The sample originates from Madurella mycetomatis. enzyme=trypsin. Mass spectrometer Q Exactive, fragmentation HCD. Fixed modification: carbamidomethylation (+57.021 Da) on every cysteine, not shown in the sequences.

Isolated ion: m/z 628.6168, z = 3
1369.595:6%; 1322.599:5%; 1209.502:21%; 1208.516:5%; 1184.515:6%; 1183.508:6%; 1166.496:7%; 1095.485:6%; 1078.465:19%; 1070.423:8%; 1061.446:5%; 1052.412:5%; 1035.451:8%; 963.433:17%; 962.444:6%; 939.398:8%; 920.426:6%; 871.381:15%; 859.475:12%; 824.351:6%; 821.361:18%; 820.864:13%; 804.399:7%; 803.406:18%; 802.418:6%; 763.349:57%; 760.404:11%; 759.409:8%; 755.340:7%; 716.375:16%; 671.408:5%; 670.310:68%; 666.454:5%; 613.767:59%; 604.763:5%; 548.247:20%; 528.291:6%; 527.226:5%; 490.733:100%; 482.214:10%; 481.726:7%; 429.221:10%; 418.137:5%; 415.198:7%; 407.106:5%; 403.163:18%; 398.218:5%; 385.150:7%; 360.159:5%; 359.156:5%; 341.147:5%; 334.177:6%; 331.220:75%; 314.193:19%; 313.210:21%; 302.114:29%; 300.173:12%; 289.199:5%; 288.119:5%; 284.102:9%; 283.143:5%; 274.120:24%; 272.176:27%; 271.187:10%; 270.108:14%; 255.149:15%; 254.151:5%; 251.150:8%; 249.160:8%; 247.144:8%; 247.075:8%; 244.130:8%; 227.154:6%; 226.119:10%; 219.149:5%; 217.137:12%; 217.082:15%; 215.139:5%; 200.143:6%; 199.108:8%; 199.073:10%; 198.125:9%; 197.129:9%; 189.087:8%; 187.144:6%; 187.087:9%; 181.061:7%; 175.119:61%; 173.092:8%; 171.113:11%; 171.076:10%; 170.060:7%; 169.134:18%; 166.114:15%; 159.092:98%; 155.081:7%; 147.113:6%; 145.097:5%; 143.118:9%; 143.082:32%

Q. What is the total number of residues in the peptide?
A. A total of 16 residues.

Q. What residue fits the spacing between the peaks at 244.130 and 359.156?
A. Between the peaks lies a gap of 115.026, matching aspartate (D), for which the residue mass is 115.027.

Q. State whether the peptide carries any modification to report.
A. No.

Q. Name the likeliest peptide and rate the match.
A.
1) AATDWLMDCSSTVDRR 0.99

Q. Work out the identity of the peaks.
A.
143.082 → b2
145.097 → int. AT-CO
155.081 → int. AT-H2O
159.092 → imm W
166.114 → y2^2
171.076 → int. ST-H2O
173.092 → int. AT
175.119 → y1
189.087 → int. ST
199.073 → int. TD-H2O
217.082 → int. TD
226.119 → b3-H2O
244.130 → b3
247.075 → int. MD
270.108 → int. ATD-H2O
272.176 → int. WL-CO
274.120 → int. DW-CO
288.119 → int. ATD
300.173 → int. WL
302.114 → int. DW
313.210 → y2-H2O
314.193 → y2-NH3
331.220 → y2
341.147 → b4-H2O
359.156 → b4
360.159 → int. LMD
385.150 → int. TDW-H2O
403.163 → int. TDW
407.106 → int. MDC
415.198 → int. DWL
429.221 → y3-NH3
481.726 → y8-H2O^2
490.733 → y8^2
527.226 → b5-H2O
528.291 → y4-NH3
548.247 → y9^2
604.763 → y10-H2O^2
613.767 → y10^2
670.310 → y11^2
716.375 → y6-NH3
763.349 → y12^2
802.418 → y7-H2O
803.406 → y7-NH3
820.864 → y13^2
821.361 → y13^2+i
871.381 → y14^2
962.444 → y8-H2O
963.433 → y8-NH3
1078.465 → y9-NH3
1095.485 → y9
1208.516 → y10-H2O
1209.502 → y10-NH3

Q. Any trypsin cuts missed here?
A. The chain stayed uncut after R15, which makes 1.